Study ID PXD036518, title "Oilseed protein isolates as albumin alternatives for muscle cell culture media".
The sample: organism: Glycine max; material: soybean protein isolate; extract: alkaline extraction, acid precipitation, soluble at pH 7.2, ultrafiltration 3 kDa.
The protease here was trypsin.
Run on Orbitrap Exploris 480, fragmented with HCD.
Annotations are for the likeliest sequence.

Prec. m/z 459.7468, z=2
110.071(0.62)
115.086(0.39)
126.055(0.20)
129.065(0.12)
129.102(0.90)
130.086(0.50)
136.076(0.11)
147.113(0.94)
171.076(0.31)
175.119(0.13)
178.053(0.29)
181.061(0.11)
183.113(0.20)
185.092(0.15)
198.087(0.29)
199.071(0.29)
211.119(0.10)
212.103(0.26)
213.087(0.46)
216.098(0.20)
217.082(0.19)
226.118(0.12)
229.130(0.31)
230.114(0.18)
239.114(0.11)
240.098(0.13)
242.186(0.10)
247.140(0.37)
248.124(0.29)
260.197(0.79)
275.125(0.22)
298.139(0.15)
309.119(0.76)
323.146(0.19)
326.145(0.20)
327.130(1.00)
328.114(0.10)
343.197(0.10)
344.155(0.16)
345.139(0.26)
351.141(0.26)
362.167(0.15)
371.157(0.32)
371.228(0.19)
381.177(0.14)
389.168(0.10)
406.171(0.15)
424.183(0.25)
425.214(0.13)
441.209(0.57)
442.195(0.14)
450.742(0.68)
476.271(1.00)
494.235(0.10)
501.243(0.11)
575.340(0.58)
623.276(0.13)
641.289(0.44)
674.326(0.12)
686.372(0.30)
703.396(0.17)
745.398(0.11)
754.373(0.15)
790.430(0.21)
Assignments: 147.113 y1 +K | 260.197 y2 +L | 476.271 y4 +SE | 575.340 y5 +V | 703.396 y6 +Q | 790.430 y7 +S | 216.098 b2 +QS | 344.155 b3 +Q | 129.102 y1-H2O | 130.086 y1-NH3 | 242.186 y2-H2O | 371.228 y3-H2O | 686.372 y6-NH3 | 343.197 y6-H2O^2 | 198.087 b2-H2O | 199.071 b2-NH3 | 326.145 b3-H2O | 327.130 b3-NH3 | 425.214 b4-H2O | 641.289 b6-H2O | 754.373 b7-H2O | 450.742 p-H2O^2 | 217.082 int. SE
Leading candidate: QSQVSELK
How sure: very high, 99%
Molecular formula: C38H67N11O15
Calculated mass: 917.4818 Da
Mass error: -3.0 ppm
Bond coverage: 6 of 7
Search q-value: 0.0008
Source protein: Glycinin G4 (GY4, P02858)
Location: 533-540